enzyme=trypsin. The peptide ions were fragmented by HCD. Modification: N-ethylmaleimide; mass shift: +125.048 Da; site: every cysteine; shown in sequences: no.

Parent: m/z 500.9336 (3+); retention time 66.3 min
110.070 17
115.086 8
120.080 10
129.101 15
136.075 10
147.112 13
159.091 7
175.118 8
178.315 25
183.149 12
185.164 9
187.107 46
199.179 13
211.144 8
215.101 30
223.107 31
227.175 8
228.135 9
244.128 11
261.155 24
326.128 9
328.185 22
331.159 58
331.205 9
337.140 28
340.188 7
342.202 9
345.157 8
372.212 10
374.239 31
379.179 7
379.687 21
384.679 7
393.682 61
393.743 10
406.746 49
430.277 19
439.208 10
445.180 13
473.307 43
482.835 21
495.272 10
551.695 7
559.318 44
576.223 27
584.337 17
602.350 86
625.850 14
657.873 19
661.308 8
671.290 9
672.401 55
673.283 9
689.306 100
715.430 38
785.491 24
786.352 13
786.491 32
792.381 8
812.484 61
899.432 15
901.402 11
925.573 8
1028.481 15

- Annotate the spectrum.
  110.070 imm. H, 129.101 y1-H2O, 136.075 imm. Y, 147.112 y1, 183.149 internal LP-CO, 211.144 internal LP, 223.107 a2, 228.135 internal LN, 244.128 y2-NH3, 261.155 y2, 326.128 internal GHM, 340.188 internal PLE, 342.202 internal LEV, 345.157 b6++, 374.239 y3, 384.679 b7-H2O++, 393.682 b7++, 406.746 y7++, 439.208 internal GHML, 445.180 b4, 473.307 y4, 576.223 b5, 584.337 y5-H2O, 602.350 y5, 625.850 y11++, 661.308 a6, 671.290 b6-H2O, 689.306 b6, 715.430 y6, 786.352 b7, 812.484 y7, 899.432 b8, 925.573 y8, 1028.481 b9

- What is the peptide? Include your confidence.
  1) SYGHMLPLEVLNK	99%